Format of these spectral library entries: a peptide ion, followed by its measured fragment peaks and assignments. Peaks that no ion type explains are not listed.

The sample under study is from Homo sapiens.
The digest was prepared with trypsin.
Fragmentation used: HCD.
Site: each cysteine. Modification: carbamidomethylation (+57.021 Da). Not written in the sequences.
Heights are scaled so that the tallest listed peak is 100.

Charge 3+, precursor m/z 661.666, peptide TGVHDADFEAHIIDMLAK
110.073 92 Imm-H
120.082 9 Imm-F
129.103 29 y1-18
130.087 26 y1-17
147.114 37 y1
159.078 12 b2
200.141 8 y2-18
209.105 10 int(AH)
218.152 40 y2
251.152 6 int(HI)
253.095 13 int(HD)
331.236 8 y3
342.206 7 int(IID)
360.162 9 int(IDM)
367.211 12 a4
395.208 19 b4
431.200 5 int(DMLA)
439.161 12 int(HDAD)
462.278 31 y4
470.772 33 y8(2+)
473.250 7 int(IIDM)
479.266 6 int(HIID)
506.292 18 y9(2+)
510.235 14 b5
575.952 59 y15(3+)
577.304 11 y5
581.271 7 b6
590.759 61 b11(2+)
608.975 11 y16(3+)
627.984 10 y17(3+)
644.347 18 y11(2+)
647.303 32 b12(2+)
655.660 9 precursor-18(3+)
655.996 12 precursor-17(3+)
690.391 66 y6
696.300 26 b7
737.382 13 y13(2+)
761.358 100 b14(2+)
794.895 30 y14(2+)
803.477 54 y7
826.881 28 b15(2+)
843.369 14 b8
863.427 28 y15(2+)
883.421 6 b16(2+)
883.922 10 b16(2+) M+1
940.536 18 y8
972.414 28 b9
1011.582 7 y9
1025.444 7 b10-18
1043.451 57 b10
Estimated confidence: 0.99

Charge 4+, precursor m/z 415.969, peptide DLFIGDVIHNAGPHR
120.081 100 Imm-F
158.092 4 y1-17
175.118 24 y1
187.107 5 int(DV-28)
201.123 66 a2
207.124 3 int(PH-28)
215.102 4 int(DV)
229.117 8 b2
235.118 12 int(PH)
251.149 5 int(IH)
252.108 5 int(HN)
272.123 6 int(GDV)
286.139 4 int(IGD)
295.149 2 y2-17
394.699 8 y7(2+)
409.230 2 y3
466.250 5 y4
537.288 11 y5
634.307 2 y6-17
651.331 19 y6
788.388 14 y7
Estimated confidence: 0.99

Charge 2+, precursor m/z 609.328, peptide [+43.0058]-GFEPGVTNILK
84.045 6 Imm-E-18
84.081 9 Imm-K-17
86.097 45 Imm-L/I
87.056 2 Imm-N
102.055 10 Imm-E
120.081 100 Imm-F
129.103 20 y1-18
130.086 3 y1-17
147.113 9 y1
155.082 3 int(PG)
200.141 2 int(NI-28)
201.123 3 int(VT)
220.108 3 a2
228.133 2 int(NI)
248.103 26 b2
260.196 3 y2
277.118 6 int(FE)
329.183 2 int(TNI)
355.200 2 int(PGVT)
377.146 2 b3
421.261 22 y8(2+)
469.238 2 int(PGVTN)
487.329 2 y4
582.323 13 int(PGVTNI)
588.371 9 y5
687.446 3 y6
744.455 10 y7
841.514 71 y8
Estimated confidence: 0.99

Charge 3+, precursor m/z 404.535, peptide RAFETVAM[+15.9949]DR
120.081 16 Imm-F
143.118 9 int(VA-28)
171.114 3 int(VA)
175.120 29 y1
222.614 9 y4-64(2+)
228.146 8 b2
254.613 5 y4(2+)
290.146 10 y2
294.152 6 b5-18(2+)
347.220 14 a3
373.185 11 y3-64
375.215 30 b3
437.184 22 y3
444.222 92 y4-64
476.262 14 a4
491.197 3 y4-17
504.258 61 b4
508.220 100 y4
543.292 24 y5-64
577.312 20 a5
587.296 52 b5-18
605.307 68 b5
607.289 15 y5
644.340 10 y6-64
704.378 3 b6
708.336 3 y6
Estimated confidence: 0.99

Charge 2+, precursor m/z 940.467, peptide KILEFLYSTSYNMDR
120.081 11 Imm-F
136.075 8 Imm-Y
175.119 71 y1
199.180 14 int(IL-28)
214.191 19 a2
224.176 10 b2-18
225.160 7 b2-17
227.175 16 int(IL)
233.165 9 int(FL-28)
242.186 10 b2
243.134 30 int(LE)
249.123 6 int(EF-28)
261.160 7 int(FL)
277.118 7 int(EF)
327.276 13 a3
337.260 15 b3-18
355.270 13 b3
356.218 11 int(ILE)
390.202 40 int(LEF)
456.318 10 a4
484.310 8 b4
503.285 12 int(ILEF)
603.384 10 a5
631.382 10 b5
698.291 7 y5
716.467 11 a6
744.464 6 b6
785.325 17 y6
886.370 18 y7
973.403 64 y8
1136.467 100 y9
1249.551 70 y10
1396.619 55 y11
1525.659 37 y12
1638.744 43 y13
1639.746 52 y13 M+1
1751.839 9 y14
Estimated confidence: 0.99

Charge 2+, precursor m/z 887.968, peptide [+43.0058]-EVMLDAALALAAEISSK
129.102 3 y1-18
145.061 4 a1
147.113 4 y1
173.056 37 b1
185.128 3 int(AL)
203.122 3 int(VM-28)
229.118 3 int(LD)
231.117 4 int(VM)
234.145 7 y2
244.129 9 a2
256.165 7 int(AAL)
258.109 6 int(DAA)
272.124 100 b2
314.171 3 int(AEI)
321.177 22 y3
327.204 6 int(AALA)
360.160 13 int(MLD)
371.192 8 int(LDAA)
385.155 3 b3-18
385.209 8 int(LAAE)
403.165 47 b3
431.196 6 int(MLDA)
434.261 15 y4
459.228 12 int(VMLD)
516.249 24 b4
545.295 4 y5-18
563.304 8 y5
631.276 16 b5
634.341 18 y6
702.314 23 b6
705.379 18 y7
773.351 21 b7
818.463 18 y8
957.473 4 b9
1002.582 16 y10
1073.621 12 y11
1144.658 8 y12
1259.688 15 y13
1372.767 9 y14
Estimated confidence: 0.99